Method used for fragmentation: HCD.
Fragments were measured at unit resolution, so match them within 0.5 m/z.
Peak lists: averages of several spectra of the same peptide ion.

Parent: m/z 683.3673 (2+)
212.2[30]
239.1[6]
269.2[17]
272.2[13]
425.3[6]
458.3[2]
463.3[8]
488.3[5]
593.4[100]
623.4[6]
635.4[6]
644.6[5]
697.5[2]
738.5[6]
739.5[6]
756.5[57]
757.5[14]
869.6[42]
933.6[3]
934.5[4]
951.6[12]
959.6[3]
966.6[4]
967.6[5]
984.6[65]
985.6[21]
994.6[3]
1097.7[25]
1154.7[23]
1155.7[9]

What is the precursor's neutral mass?
1364.720 Da, calculated as (m/z − 1.00728) × 2.

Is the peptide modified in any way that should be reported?
No, nothing to report.

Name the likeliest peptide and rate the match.
NPGLDLYPAHLR
Conf.: 99%
Could also be: none close

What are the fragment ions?
212.2 (b(2)); 269.2 (b(3)); 425.3 (y(3)); 593.4 (y(5)); 738.5 (y(6)-H2O); 756.5 (y(6)); 757.5 (y(6) M+1); 869.6 (y(7)); 966.6 (y(8)-H2O); 967.6 (y(8)-NH3); 984.6 (y(8)); 985.6 (y(8) M+1); 1097.7 (y(9)); 1154.7 (y(10)); 1155.7 (y(10) M+1)

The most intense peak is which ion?
That's y(5) at m/z 593.4, in other words the last 5 residues (PAHLR), charge 1+.